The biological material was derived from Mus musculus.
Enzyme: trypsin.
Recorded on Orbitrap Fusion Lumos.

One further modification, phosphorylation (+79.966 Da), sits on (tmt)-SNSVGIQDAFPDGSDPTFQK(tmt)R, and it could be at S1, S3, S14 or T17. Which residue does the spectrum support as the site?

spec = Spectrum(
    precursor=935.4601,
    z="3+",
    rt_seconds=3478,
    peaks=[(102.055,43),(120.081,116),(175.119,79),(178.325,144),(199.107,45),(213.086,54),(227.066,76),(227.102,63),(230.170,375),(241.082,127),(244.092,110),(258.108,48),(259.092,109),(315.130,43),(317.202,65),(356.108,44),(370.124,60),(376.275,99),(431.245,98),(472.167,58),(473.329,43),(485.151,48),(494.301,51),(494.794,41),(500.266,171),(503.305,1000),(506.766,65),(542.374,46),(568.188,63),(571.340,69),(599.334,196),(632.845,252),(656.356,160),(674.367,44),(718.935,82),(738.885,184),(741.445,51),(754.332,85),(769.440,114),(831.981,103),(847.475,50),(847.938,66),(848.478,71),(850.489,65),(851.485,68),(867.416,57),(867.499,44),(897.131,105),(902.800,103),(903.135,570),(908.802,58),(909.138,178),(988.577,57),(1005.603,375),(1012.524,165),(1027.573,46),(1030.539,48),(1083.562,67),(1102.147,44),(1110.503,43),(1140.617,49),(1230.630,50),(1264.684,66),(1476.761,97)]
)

S3 fits b1 at 317.202 and b2 at 431.245; the alternative, S1, fails to. The fragment evidence, y9++ at 632.845, y11++ at 738.885 and y11 at 1476.761, agrees with S3 but not with S14. Take y6++ at 503.305, y9++ at 632.845 and y6 at 1005.603: this evidence fits S3 and not T17. S3 carries the modification: (tmt)-SNS(ph)VGIQDAFPDGSDPTFQK(tmt)R.

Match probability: 0.99
Explained peaks:
imm F: 120.081
y1: 175.119
internal PT: 199.107
internal PD: 213.086
tag ion: 230.170
internal QD: 244.092
internal QDA: 315.130
b1: 317.202
b2: 431.245
internal PDGSD: 472.167
y6-H2O++: 494.301
y6-NH3++: 494.794
b3-H3PO4: 500.266
y6++: 503.305
b4-H3PO4: 599.334
y9++: 632.845
b5-H3PO4: 656.356
y11++: 738.885
b5: 754.332
b6-H3PO4: 769.440
y13++: 847.938
b6: 867.416
parent-H3PO4+++: 902.800
y6-NH3: 988.577
y6: 1005.603
b8-H3PO4: 1012.524
b9-H3PO4: 1083.562
b8: 1110.503
b10-H3PO4: 1230.630
y9: 1264.684
y11: 1476.761